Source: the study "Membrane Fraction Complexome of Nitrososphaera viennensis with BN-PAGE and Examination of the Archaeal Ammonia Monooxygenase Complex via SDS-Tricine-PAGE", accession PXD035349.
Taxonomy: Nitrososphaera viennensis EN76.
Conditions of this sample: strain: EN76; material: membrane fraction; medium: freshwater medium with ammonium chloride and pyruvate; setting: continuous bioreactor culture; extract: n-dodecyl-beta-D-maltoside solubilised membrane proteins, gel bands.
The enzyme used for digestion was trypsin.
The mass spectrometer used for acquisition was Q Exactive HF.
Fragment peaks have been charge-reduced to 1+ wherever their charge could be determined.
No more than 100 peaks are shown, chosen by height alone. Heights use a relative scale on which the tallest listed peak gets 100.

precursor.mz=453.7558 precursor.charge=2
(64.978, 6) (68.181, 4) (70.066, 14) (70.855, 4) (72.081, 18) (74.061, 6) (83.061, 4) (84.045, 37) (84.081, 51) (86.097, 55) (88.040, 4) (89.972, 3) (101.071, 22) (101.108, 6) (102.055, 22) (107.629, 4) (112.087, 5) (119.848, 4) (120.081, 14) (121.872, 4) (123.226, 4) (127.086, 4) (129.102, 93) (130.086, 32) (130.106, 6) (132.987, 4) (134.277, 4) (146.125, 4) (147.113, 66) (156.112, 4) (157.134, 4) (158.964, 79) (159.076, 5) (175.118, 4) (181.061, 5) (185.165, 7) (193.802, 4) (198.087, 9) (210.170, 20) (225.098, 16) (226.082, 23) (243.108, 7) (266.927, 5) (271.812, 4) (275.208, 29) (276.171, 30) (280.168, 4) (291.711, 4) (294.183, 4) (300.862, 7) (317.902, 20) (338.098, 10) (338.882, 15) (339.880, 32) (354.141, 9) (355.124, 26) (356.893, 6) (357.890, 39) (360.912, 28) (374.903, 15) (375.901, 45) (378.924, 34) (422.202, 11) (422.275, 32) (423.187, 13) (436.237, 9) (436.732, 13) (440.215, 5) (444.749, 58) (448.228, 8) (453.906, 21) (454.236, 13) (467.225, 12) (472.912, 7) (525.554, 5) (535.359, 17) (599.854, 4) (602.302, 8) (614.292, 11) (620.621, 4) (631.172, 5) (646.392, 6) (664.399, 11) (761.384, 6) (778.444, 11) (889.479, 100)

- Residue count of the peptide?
  Peptide length = 7 residues.

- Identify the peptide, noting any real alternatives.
  QNEIFKK (very high)

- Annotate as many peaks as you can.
  129.102,y1-H2O
147.113,y1
444.749,prec-H2O(2+)
86.097,imm. L/I
84.081,imm. K-NH3
84.045,imm. E-H2O
422.275,y3
130.086,y1-NH3
275.208,y2
355.124,b3-NH3
226.082,b2-NH3
102.055,imm. E
101.071,a1
535.359,y4
225.098,b2-H2O
120.081,imm. F
467.225,b4-H2O
664.399,y5
614.292,b5-H2O
778.444,y6
354.141,b3-H2O
243.108,b2
101.108,imm. K
130.106,y1-H2O isotope
646.392,y5-H2O

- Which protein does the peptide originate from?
  histidine kinase (NVIE_021310, A0A060HLN9), residues 564 to 570.